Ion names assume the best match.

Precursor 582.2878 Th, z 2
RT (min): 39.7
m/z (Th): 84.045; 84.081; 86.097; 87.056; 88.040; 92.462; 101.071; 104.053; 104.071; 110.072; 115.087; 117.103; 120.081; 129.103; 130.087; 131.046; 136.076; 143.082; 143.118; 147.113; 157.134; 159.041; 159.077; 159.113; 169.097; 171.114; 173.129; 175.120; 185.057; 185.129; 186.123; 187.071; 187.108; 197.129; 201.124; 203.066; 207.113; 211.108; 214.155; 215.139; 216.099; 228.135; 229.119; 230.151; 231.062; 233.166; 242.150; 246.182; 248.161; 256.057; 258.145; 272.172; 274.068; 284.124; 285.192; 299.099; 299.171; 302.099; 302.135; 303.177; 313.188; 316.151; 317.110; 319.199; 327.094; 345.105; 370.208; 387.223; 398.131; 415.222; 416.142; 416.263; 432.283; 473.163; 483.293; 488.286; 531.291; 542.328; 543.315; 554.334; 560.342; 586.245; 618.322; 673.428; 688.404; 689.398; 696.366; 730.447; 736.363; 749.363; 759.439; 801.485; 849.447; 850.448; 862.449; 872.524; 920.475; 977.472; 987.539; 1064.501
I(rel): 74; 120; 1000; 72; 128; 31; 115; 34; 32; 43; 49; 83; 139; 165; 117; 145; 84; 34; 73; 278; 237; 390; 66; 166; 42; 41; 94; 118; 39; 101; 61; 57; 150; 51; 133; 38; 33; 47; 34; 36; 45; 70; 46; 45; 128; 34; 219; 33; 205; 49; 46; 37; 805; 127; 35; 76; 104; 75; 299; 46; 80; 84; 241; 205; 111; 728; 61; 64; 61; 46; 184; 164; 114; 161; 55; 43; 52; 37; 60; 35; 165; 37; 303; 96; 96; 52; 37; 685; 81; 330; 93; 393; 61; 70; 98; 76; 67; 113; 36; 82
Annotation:
175.120,y1 +R
303.177,y2 +Q
416.263,y3 +L
531.291,y4 +D
618.322,y5 +S
749.363,y6 +M
862.449,y7 +L
977.472,y8 +D
1064.501,y9 +S
187.108,b2 +VS
302.135,b3 +D
415.222,b4 +L
169.097,b2-H2O
284.124,b3-H2O
159.113,a2
387.223,a4
316.151,int. SDL
84.045,imm(Q-NH3)
86.097,imm(L/I)
88.040,imm(D)
101.071,imm(Q)
104.053,imm(M)
Best hit: VSDLMSDLQR [confident, 99%]
Modified residues: none | Cleavages seen: 9 of 9 | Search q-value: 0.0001 | Observed mass: 1162.561 Da

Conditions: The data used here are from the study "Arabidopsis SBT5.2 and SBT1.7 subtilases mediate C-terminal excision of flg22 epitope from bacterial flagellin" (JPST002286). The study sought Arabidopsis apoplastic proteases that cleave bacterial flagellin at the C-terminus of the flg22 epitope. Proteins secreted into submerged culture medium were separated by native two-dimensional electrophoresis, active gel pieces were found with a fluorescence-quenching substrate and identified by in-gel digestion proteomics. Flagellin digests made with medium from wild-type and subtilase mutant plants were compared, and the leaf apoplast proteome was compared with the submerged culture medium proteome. The sample: organism: Arabidopsis thaliana; strain: Columbia; material: submerged culture medium; genotype: wild type; medium: B5 liquid medium with 1% sucrose; extract: Lys-C/trypsin digest. Digestion protease: trypsin. The instrument was Q Exactive, and the fragmentation method was HCD.